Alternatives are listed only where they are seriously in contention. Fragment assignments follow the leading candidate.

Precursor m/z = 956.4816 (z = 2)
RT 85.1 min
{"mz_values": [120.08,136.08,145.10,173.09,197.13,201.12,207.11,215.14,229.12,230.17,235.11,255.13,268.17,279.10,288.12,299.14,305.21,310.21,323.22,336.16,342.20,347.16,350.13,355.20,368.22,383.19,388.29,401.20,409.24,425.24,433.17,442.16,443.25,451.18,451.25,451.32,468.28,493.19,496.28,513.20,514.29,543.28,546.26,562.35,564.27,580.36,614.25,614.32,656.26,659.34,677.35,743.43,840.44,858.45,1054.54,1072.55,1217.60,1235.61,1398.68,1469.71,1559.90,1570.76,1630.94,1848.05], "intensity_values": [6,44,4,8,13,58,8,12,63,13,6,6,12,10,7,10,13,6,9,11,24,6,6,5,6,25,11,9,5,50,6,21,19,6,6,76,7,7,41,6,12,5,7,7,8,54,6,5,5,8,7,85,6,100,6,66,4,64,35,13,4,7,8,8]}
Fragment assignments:
- 858.45: y4
- 743.43: y3
- 451.32: y1
- 1072.55: y6
- 1235.61: y7
- 229.12: b2
- 201.12: a2
- 580.36: y2
- 425.24: b4-H2O
- 136.08: Y immonium
- 496.28: b5-H2O
- 1398.68: y8
- 342.20: b3
- 442.16: int. YYD
- 443.25: b4
- 305.21: intact tag
- 197.13: int. LT-H2O
- 1469.71: y9
- 215.14: int. LT
- 514.29: b5
- 336.16: int. TAY
- 279.10: int. YD
- 659.34: b6-H2O
- 173.09: int. TA
- 207.11: int. AY-CO
- 493.19: int. YDVD
- 1570.76: y10
- 562.35: y2-H2O
- 677.35: b6
- 840.44: y4-H2O
- 513.20: int. AYYD
- 235.11: int. AY
- 1054.54: y6-H2O
- 1217.60: y7-H2O
- 145.10: int. TA-CO
Candidate sequences:
- DLLTAYYDVDYEK(tmtpro)	99%
Chemical formula: C82[13C]7H131N15[15N]2O29 | Error: +0.6 ppm | Share of listed intensity explained: 81% | Bond coverage: 10 of 12 | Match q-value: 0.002 | Organism: Rattus norvegicus | Order taken from the database: D1-L2, D8-V9

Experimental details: The analysed material came from Rattus norvegicus. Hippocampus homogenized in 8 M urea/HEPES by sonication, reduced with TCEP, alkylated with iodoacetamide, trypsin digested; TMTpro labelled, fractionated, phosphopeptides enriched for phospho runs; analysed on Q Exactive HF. Experimental condition: material: hippocampus; time: young adult (8 weeks old at start); tmt mix: ethanol gavage and water gavage rats; fraction: 14. Digestion enzyme: trypsin. Run on Q Exactive HF.